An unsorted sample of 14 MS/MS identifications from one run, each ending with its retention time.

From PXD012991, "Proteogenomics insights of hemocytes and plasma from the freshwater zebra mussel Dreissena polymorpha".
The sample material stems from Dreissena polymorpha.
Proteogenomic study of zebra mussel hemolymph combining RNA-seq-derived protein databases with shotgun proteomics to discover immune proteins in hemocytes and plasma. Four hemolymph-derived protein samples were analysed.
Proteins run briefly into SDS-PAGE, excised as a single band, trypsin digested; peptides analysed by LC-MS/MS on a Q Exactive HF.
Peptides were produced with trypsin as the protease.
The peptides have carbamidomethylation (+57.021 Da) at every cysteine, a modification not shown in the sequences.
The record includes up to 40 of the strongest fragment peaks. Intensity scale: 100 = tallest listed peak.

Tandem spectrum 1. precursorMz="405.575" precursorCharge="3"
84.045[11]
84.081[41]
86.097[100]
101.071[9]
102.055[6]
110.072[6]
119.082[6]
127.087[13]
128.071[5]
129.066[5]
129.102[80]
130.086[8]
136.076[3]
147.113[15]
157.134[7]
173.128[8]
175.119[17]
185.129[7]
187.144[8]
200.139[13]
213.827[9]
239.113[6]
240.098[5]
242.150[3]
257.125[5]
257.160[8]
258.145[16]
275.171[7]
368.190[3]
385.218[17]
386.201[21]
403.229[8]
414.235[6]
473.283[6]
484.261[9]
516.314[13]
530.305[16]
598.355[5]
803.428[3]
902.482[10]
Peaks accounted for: 147.11 = y_1 +K, 275.17 = y_2 +Q, 403.23 = y_3 +Q, 516.31 = y_4 +I, 803.43 = y_7 +DAT, 185.13 = b_2 +LA, 598.36 = b_6, 129.10 = y_1-H2O, 130.09 = y_1-NH3, 257.16 = y_2-H2O, 258.15 = y_2-NH3, 385.22 = y_3-H2O, 386.20 = y_3-NH3, 157.13 = a_2, 200.14 = int AK, 242.15 = int IQ, 257.13 = int QQ, 414.24 = int AKVD, 84.05 = imm(Q-NH3), 84.08 = imm(K-NH3), 86.10 = imm(L/I), 101.07 = imm(Q)
Leading candidate: LAKVDATIQQK - near certain, 99%
RT: 25.1 min

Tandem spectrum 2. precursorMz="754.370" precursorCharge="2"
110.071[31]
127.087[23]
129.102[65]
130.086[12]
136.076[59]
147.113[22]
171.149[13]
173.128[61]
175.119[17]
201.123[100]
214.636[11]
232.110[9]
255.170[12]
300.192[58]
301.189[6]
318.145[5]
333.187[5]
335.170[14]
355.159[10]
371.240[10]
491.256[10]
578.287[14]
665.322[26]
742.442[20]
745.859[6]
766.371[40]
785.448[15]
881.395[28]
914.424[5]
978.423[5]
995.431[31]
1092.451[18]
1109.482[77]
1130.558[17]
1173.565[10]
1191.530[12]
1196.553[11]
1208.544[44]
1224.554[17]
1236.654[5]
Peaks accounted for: 175.12 = y_1 +R, 333.19 = y_3 +AS, 491.26 = y_5 +SA, 578.29 = y_6 +S, 665.32 = y_7 +S, 766.37 = y_8 +T, 881.40 = y_9 +D, 995.43 = y_10 +N, 1109.48 = y_11 +N, 1208.54 = y_12 +V, 201.12 = b_2 +SL, 300.19 = b_3 +V, 978.42 = y_10-NH3, 1092.45 = y_11-NH3, 1191.53 = y_12-NH3, 173.13 = a_2, 745.86 = precursor-NH3^2
Leading candidate: SLVVNNDTSSSAASR - near certain, 99%
RT: 29.2 min

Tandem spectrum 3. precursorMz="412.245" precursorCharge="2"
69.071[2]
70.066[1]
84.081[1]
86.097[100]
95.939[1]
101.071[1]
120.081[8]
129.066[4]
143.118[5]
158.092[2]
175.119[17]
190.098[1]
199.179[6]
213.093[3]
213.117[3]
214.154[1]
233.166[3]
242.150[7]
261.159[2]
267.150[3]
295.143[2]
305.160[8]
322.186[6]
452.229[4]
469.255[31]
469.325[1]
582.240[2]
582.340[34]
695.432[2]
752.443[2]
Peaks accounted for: 175.12 = y_1 +R, 322.19 = y_2 +F, 469.26 = y_3 +F, 582.34 = y_4 +I, 752.44 = y_6 +GI, 129.07 = b_2 +AG, 242.15 = b_3 +I, 158.09 = y_1-NH3, 305.16 = y_2-NH3, 452.23 = y_3-NH3, 101.07 = a_2, 214.15 = a_3, 233.17 = int IF-CO, 261.16 = int IF, 267.15 = int FF-CO, 295.14 = int FF, 86.10 = imm(L/I), 120.08 = imm(F)
Leading candidate: AGIIFFR - near certain, 99%
RT: 68.4 min

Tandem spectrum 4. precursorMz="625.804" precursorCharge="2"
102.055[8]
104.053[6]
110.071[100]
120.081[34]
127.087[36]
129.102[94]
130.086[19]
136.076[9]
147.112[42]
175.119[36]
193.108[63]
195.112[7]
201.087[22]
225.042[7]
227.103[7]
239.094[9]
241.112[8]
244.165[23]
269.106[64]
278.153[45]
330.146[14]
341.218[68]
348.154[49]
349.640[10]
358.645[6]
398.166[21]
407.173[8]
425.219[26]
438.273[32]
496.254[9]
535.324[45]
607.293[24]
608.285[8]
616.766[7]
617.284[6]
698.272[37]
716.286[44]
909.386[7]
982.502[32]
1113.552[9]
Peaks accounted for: 147.11 = y_1 +K, 244.17 = y_2 +P, 341.22 = y_3 +P, 438.27 = y_4 +P, 535.32 = y_5 +P, 982.50 = y_9, 1113.55 = y_10 +M, 269.11 = b_2 +HM, 716.29 = b_6, 358.65 = b_6^2, 407.17 = b_7^2 +P, 129.10 = y_1-H2O, 130.09 = y_1-NH3, 698.27 = b_6-H2O, 349.64 = b_6-H2O^2, 398.17 = b_7-H2O^2, 241.11 = a_2, 617.28 = precursor-NH3^2, 195.11 = int PP, 104.05 = imm(M), 110.07 = imm(H)
Leading candidate: HMTMNTPPPPK - near certain, 99%
RT: 25.1 min

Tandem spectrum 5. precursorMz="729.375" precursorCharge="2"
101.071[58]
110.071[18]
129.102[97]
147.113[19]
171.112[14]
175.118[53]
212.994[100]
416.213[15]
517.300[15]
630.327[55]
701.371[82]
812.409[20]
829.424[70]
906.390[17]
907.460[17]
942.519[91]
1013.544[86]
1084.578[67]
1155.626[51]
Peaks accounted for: 175.12 = y_1 +R, 630.33 = y_6, 701.37 = y_7 +A, 829.42 = y_8 +Q, 942.52 = y_9 +L, 1013.54 = y_10 +A, 1084.58 = y_11 +A, 1155.63 = y_12 +A, 812.41 = y_8-NH3, 101.07 = imm(Q)
Leading candidate: SSQAAALQAGQAQAR - near certain, 99%
RT: 26.6 min

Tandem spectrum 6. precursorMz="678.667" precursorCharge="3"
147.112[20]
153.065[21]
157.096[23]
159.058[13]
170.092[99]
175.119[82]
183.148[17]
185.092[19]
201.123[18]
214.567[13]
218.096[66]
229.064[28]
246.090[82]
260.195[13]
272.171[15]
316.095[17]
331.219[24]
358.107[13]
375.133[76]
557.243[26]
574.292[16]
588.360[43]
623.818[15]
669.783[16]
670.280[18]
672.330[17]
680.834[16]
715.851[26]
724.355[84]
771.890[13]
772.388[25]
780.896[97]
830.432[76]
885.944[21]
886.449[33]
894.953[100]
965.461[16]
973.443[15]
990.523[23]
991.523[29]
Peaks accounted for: 175.12 = y_1 +R, 331.22 = y_2 +R, 588.36 = y_4 +KE, 623.82 = y_10^2, 680.83 = y_11^2 +N, 724.36 = y_12^2 +S, 780.90 = y_13^2 +I, 830.43 = y_14^2 +V, 894.95 = y_15^2 +E, 246.09 = b_2 +NM, 375.13 = b_3 +E, 672.33 = y_11-NH3^2, 771.89 = y_13-H2O^2, 772.39 = y_13-NH3^2, 885.94 = y_15-H2O^2, 229.06 = b_2-NH3, 358.11 = b_3-NH3, 218.10 = a_2, 201.12 = int IS, 886.45 = y_15-H2O^2 13C
Leading candidate: NMEVISNVSYHGDKERR - near certain, 99%
RT: 29.2 min

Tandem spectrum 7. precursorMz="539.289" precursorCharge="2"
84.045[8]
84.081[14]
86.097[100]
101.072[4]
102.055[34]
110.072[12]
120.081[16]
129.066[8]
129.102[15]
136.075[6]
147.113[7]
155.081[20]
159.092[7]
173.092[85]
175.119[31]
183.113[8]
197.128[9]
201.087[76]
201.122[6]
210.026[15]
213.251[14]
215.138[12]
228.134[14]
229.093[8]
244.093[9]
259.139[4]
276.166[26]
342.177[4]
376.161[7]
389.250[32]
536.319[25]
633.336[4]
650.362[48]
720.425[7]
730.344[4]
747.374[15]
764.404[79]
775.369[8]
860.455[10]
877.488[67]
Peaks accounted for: 175.12 = y_1 +R, 276.17 = y_2 +T, 389.25 = y_3 +L, 536.32 = y_4 +F, 650.36 = y_5 +N, 764.40 = y_6 +N, 877.49 = y_7 +L, 201.09 = b_2 +AE, 259.14 = y_2-NH3, 633.34 = y_5-NH3, 747.37 = y_6-NH3, 860.46 = y_7-NH3, 173.09 = a_2, 197.13 = int LT-H2O, 215.14 = int LT, 228.13 = int LN, 229.09 = int NN, 342.18 = int LNN, 376.16 = int NNF, 84.05 = imm(E-H2O), 86.10 = imm(L/I), 102.06 = imm(E), 120.08 = imm(F)
Leading candidate: AELNNFLTR - near certain, 99%
RT: 55.4 min

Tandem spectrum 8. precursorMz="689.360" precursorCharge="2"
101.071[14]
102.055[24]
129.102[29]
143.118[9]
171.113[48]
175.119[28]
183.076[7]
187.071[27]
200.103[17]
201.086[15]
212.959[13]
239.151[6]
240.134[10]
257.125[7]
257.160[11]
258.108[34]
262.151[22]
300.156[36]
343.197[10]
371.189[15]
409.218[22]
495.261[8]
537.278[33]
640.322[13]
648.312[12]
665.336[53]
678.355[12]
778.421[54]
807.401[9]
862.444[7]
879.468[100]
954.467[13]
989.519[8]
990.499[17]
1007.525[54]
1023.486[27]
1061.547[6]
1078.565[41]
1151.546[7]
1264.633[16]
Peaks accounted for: 175.12 = y_1 +R, 262.15 = y_2 +S, 409.22 = y_3 +F, 537.28 = y_4 +Q, 665.34 = y_5 +Q, 778.42 = y_6 +L, 879.47 = y_7 +T, 1007.53 = y_8 +Q, 1078.57 = y_9 +A, 1264.63 = y_11 +GE, 171.11 = b_2 +LG, 300.16 = b_3 +E, 371.19 = b_4 +A, 648.31 = y_5-NH3, 862.44 = y_7-NH3, 989.52 = y_8-H2O, 990.50 = y_8-NH3, 495.26 = y_8-H2O^2, 143.12 = a_2, 343.20 = a_4, 183.08 = int EA-H2O, 187.07 = int GE, 200.10 = int AQ, 201.09 = int EA, 257.13 = int QQ, 258.11 = int GEA, 101.07 = imm(Q), 102.06 = imm(E)
Leading candidate: LGEAQTLQQFSR - near certain, 99%
RT: 50.2 min

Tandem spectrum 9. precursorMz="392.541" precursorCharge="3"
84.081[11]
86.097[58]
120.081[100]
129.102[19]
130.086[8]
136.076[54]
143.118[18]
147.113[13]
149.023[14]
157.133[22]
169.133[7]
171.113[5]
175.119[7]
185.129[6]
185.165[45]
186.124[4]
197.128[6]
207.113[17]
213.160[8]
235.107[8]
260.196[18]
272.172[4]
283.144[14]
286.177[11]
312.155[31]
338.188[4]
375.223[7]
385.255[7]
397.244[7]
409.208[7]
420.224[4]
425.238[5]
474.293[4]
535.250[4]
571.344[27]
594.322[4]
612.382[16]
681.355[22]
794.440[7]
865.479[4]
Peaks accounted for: 147.11 = y_1 +K, 409.21 = y_3 +FD, 594.32 = y_5 +GK, 681.36 = y_6 +S, 794.44 = y_7 +L, 865.48 = y_8 +A, 129.10 = y_1-H2O, 130.09 = y_1-NH3, 283.14 = a_2, 157.13 = int AL-CO, 185.13 = int AL, 186.12 = int GK, 207.11 = int YA-CO, 235.11 = int YA, 420.22 = int SGKF, 84.08 = imm(K-NH3), 86.10 = imm(L/I), 120.08 = imm(F), 136.08 = imm(Y)
Leading candidate: FYALSGKFDK - near certain, 99%
RT: 44.3 min

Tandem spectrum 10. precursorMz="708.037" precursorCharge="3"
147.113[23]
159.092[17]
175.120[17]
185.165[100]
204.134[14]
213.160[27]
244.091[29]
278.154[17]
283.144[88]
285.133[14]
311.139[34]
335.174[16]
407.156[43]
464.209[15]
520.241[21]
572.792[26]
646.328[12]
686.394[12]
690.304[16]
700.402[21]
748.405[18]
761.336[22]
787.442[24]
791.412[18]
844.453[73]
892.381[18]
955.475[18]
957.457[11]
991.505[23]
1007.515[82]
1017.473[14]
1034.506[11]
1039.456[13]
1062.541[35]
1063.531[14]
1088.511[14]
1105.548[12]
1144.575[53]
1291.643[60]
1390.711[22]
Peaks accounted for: 175.12 = y_1 +R, 700.40 = y_6, 844.45 = y_8 +GS, 1007.52 = y_9 +Y, 1144.58 = y_10 +H, 572.79 = y_10^2, 1291.64 = y_11 +F, 646.33 = y_11^2, 1390.71 = y_12 +V, 955.48 = y_16^2, 213.16 = b_2 +LV, 185.17 = a_2, 244.09 = int NE, 285.13 = int FH, 407.16 = int NEY, 520.24 = int NEYL
Leading candidate: LVNEYLVFHYGSPSEVLR - near certain, 99%
RT: 73.2 min

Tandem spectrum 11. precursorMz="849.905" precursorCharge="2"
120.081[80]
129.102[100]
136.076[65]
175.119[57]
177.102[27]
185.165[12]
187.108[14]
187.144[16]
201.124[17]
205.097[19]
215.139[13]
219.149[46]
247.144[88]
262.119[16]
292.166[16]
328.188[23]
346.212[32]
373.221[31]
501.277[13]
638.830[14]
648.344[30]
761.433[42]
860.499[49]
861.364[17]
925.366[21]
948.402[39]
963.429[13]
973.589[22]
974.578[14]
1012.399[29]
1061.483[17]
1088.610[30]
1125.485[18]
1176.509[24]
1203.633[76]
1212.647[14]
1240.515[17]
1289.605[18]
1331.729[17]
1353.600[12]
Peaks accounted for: 175.12 = y_1 +R, 925.37 = y_8, 1012.40 = y_9 +S, 1125.49 = y_10 +I, 1240.52 = y_11 +D, 1353.60 = y_12 +L, 247.14 = b_2 +VF, 346.21 = b_3 +V, 861.36 = y_8-CH4SO, 948.40 = y_9-CH4SO, 1061.48 = y_10-CH4SO, 1176.51 = y_11-CH4SO, 1289.61 = y_12-CH4SO, 219.15 = a_2, 328.19 = int VLD, 120.08 = imm(F)
Leading candidate: VFVLDISGSM[Oxidation]NTEDR - near certain, 99%
Looks chimeric with: FGYKDDIVLFQPTR, charge 2, m/z 849.95; its peaks: 205.10 = b_2, 373.22 = y_3, 501.28 = y_4, 648.34 = y_5, 761.43 = y_6, 860.50 = y_7, 973.59 = y_8, 1088.61 = y_9, 1203.63 = y_10, 1331.73 = y_11
RT: 67.2 min

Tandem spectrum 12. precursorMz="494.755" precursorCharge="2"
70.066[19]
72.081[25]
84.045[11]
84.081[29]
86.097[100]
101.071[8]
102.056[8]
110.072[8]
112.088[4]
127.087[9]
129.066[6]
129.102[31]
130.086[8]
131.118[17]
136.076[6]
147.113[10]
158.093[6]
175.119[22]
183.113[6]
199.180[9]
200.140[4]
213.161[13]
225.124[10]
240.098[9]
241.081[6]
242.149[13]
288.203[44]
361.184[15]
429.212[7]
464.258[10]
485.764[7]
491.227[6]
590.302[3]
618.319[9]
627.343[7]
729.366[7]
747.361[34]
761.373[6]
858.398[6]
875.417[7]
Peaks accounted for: 175.12 = y_1 +R, 288.20 = y_2 +L, 618.32 = y_5 +QSD, 747.36 = y_6 +E, 875.42 = y_7 +Q, 242.15 = b_2 +IQ, 158.09 = y_1-NH3, 858.40 = y_7-NH3, 429.21 = y_7-H2O^2, 225.12 = b_2-NH3, 84.05 = imm(E-H2O), 86.10 = imm(L/I), 101.07 = imm(Q), 102.06 = imm(E), 112.09 = imm(R-NH3)
Leading candidate: IQEQSDLR - near certain, 99%
RT: 21.1 min

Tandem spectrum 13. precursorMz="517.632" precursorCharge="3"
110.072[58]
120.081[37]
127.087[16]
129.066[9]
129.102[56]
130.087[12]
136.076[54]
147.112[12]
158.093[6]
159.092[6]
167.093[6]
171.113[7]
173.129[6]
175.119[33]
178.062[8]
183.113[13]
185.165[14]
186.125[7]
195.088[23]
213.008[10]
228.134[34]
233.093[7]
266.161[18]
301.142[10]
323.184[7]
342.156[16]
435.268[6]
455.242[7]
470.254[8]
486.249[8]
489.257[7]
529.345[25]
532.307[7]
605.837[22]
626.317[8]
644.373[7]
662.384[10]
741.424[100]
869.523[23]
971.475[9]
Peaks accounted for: 175.12 = y_1 +R, 529.35 = y_5, 644.37 = y_6 +D, 741.42 = y_7 +P, 869.52 = y_8 +K, 435.27 = y_8^2, 532.31 = y_10^2 +GH, 605.84 = y_11^2 +F, 662.38 = y_12^2 +I, 129.07 = b_2 +GA, 228.13 = b_3 +V, 158.09 = y_1-NH3, 167.09 = int GH-CO, 171.11 = int AV, 195.09 = int GH, 266.16 = int HK, 323.18 = int GHK, 342.16 = int FGH, 455.24 = int IFGH, 470.25 = int FGHK, 110.07 = imm(H), 120.08 = imm(F)
Leading candidate: GAVIFGHKPDAIVAR - near certain, 99%
RT: 40.0 min

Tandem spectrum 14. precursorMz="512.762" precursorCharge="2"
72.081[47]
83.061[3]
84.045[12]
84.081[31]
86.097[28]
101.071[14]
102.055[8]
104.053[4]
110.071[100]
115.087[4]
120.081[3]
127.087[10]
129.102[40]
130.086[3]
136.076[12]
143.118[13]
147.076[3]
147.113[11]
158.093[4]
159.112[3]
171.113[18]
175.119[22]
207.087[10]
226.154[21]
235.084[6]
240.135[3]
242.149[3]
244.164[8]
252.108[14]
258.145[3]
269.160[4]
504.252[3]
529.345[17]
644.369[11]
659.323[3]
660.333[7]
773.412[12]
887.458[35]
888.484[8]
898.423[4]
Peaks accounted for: 175.12 = y_1 +R, 529.35 = y_4 +LQI, 644.37 = y_5 +D, 773.41 = y_6 +E, 887.46 = y_7 +N, 252.11 = b_2 +HN, 158.09 = y_1-NH3, 235.08 = b_2-NH3, 504.25 = precursor-NH3^2, 242.15 = int LQ, 84.05 = imm(E-H2O), 86.10 = imm(L/I), 101.07 = imm(Q), 102.06 = imm(E), 110.07 = imm(H)
Leading candidate: HNEDLQIR - near certain, 99%
RT: 22.4 min